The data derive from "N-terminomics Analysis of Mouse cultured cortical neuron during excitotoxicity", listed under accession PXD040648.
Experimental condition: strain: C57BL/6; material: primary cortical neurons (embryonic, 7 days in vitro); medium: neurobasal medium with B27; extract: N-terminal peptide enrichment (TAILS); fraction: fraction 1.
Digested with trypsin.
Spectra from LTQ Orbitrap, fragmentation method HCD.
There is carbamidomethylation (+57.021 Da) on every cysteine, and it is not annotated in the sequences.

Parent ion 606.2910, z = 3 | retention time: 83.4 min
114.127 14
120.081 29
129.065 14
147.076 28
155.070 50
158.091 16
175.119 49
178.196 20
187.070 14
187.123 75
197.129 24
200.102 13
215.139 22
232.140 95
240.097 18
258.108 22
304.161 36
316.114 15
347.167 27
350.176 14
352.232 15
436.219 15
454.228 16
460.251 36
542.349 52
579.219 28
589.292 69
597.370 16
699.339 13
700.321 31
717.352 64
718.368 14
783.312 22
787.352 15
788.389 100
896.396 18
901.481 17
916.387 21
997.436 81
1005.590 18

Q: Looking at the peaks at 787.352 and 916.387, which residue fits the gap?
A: The step is 129.035; glutamate (E) has residue mass 129.043 and matches it.

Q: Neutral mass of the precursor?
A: Computed: 1815.851 Da. Method: (m/z − 1.00728) × 3.

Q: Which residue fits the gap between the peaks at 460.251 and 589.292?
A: Spacing 129.041 -> glutamate (E), residue mass 129.043.

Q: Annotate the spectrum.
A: 158.091 (y1-NH3), 175.119 (y1), 187.070 (internal EG), 197.129 (internal LT-H2O), 200.102 (internal AQ), 215.139 (internal LT), 232.140 (y2), 240.097 (b2-H2O), 258.108 (b2), 316.114 (internal EGE), 347.167 (y3), 350.176 (y6-H2O^2+), 454.228 (b4-H2O), 460.251 (y4), 589.292 (y5), 699.339 (y6-H2O), 700.321 (y6-NH3), 717.352 (y6), 787.352 (b7), 788.389 (y7), 901.481 (y8), 916.387 (b8)

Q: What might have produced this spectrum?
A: EQLTEGEEIAQEIDGR
Probability: 0.99
Alternatives: none found

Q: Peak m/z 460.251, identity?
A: m/z 460.251 is due to y4, that is, the last 4 residues (IDGR), charge 1+.

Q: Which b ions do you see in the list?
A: b2, b7 and b8.

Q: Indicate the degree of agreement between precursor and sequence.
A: Calc. m/z 606.2902, error +1.4 ppm.

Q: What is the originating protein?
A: Rho GTPase-activating protein 35 (Arhgap35, Q91YM2), residues 903 to 918.